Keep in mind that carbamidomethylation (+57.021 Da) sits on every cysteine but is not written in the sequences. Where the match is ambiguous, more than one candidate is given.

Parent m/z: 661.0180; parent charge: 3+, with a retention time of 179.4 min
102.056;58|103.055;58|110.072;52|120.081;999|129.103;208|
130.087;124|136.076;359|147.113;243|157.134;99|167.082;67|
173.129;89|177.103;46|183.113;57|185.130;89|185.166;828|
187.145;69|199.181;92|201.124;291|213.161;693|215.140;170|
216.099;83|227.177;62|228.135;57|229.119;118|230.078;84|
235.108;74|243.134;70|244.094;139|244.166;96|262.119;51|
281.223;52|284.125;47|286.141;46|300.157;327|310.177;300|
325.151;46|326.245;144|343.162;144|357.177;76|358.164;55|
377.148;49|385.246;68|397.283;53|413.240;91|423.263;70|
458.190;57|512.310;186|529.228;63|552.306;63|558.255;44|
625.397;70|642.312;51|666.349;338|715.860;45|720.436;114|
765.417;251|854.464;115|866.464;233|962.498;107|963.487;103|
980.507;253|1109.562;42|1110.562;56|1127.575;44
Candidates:
* VLLADINDFNTVNEIYK: very strong
PTMs: none
Calculated mass: 1980.0204 Da
Precursor mass error: +5.9 ppm
Intensity explained: 88%
Bonds covered: 14 of 16
Protein match: 2-iminobutanoate/2-iminopropanoate deaminase (RIDA, P52758)
Organism: Homo sapiens
Residues whose order the peaks leave open: V1-L2, N7-D8
Identified fragments: 147.113 [y1], 310.177 [y2], 423.263 [y3], 552.306 [y4], 666.349 [y5], 765.417 [y6], 866.464 [y7], 980.507 [y8], 1127.575 [y9], 213.161 [b2], 326.245 [b3], 397.283 [b4], 512.310 [b5], 625.397 [b6], 854.464 [b8], 129.103 [y1-18], 130.087 [y1-17], 962.498 [y8-18], 963.487 [y8-17], 1109.562 [y9-18], 185.166 [a2], 157.134 [int(LA-28)], 173.129 [int(TV-28)], 183.113 [int(TV-18)], 185.130 [int(LA)], 199.181 [int(LL-28)], 201.124 [int(TV)], 215.140 [int(EI-28)], 216.099 [int(NT)], 227.177 [int(LL)], 228.135 [int(IN)], 229.119 [int(DI)], 230.078 [int(ND)], 243.134 [int(EI)], 244.094 [int(NE)], 262.119 [int(FN)], 300.157 [int(LAD)], 343.162 [int(DIN)], 357.177 [int(NEI)], 377.148 [int(NDF)], 413.240 [int(LLAD)], 458.190 [int(DIND)], 102.056 [imm(E)], 120.081 [imm(F)], 136.076 [imm(Y)], 1110.562 [y9-18 M+1]

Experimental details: The specimen is from Homo sapiens. Recorded for this sample: method: Q Exactive, LC-MS/MS. Peptides were fragmented with HCD.